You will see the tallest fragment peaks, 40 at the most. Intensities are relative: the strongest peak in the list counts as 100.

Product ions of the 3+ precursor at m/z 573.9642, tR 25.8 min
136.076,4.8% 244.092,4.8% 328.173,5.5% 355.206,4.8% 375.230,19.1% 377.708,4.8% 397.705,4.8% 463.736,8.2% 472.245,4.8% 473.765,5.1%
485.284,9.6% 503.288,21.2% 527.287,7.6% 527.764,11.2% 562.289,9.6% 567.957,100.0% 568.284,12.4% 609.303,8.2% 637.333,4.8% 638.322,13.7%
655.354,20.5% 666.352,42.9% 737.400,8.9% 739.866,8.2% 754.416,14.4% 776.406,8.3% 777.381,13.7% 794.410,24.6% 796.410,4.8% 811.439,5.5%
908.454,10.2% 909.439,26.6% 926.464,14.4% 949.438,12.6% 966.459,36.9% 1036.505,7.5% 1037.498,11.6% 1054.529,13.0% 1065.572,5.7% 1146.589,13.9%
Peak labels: 136.076 is Imm-Y; 244.092 is internal DQ; 328.173 is b5^2; 375.230 is y3; 377.708 is b6^2; 397.705 is y6^2; 463.736 is b8^2; 485.284 is y4-H2O; 503.288 is y4; 527.287 is b4; 527.764 is b9^2; 567.957 is prec-H2O^3; 568.284 is prec-NH3^3; 609.303 is b10^2; 637.333 is b5-H2O; 638.322 is b5-NH3; 655.354 is b5; 666.352 is y5; 737.400 is b6-NH3; 739.866 is y12^2; 754.416 is b6; 776.406 is y6-H2O; 777.381 is y6-NH3; 794.410 is y6; 796.410 is y13^2; 811.439 is b7; 908.454 is b8-H2O; 909.439 is y7; 926.464 is b8; 949.438 is y8-NH3; 966.459 is y8; 1036.505 is b9-H2O; 1037.498 is b9-NH3; 1054.529 is b9
Top hit: QLREQVGDQYQTVR
Match probability: 99%
Matched intensity: 92%; Protein match: Laminin subunit beta-2 (Lamb2, Q61292); Taxon: Mus musculus; Measured neutral mass: 1718.871 Da

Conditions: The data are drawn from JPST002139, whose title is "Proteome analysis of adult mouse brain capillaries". Organism(s): Mus musculus. The study sets up a method to isolate brain capillaries from a single mouse brain for proteomic analysis of the blood-brain barrier. This deposit holds the adult mouse data: brain capillary fractions and whole brain lysates, later compared with neonatal capillary fractions. Digestion: trypsin. Instrument | TripleTOF 5600.